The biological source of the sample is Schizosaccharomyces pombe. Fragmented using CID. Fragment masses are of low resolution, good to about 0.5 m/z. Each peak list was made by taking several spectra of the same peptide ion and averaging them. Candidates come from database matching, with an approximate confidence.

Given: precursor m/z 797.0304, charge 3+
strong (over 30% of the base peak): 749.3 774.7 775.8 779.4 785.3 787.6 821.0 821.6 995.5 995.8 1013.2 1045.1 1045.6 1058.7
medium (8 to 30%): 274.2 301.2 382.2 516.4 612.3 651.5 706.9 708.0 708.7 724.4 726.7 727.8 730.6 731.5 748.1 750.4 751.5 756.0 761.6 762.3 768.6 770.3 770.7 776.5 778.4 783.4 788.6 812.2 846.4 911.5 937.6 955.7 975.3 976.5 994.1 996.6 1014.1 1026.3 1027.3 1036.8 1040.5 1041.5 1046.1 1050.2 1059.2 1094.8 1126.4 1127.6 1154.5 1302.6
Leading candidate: HYVSM(ox)DPEIFNEHEELEVR (near certain, 99%)
Mods: oxidation on M5
Molecular formula: C104H153N27O36S
Backbone bonds with an ion: 13 of 18
Source protein: Translation initiation factor eIF2B subunit epsilon (tif225, P56287)
Annotated peaks: y2 274.2; y4 516.4; y6 774.7; y7 911.5; y8 1040.5; y9 1154.5; y10^2 651.5; y11^2 708.0; y13^2 821.0; y16^2 995.5; y17^2 1045.1; b2 301.2; b6 749.3; b7 846.4; b8 975.3; b15^2 937.6; b16^2 994.1; b17^2 1058.7; b3-H2O 382.2; b6 13C 750.4; y8 13C 1041.5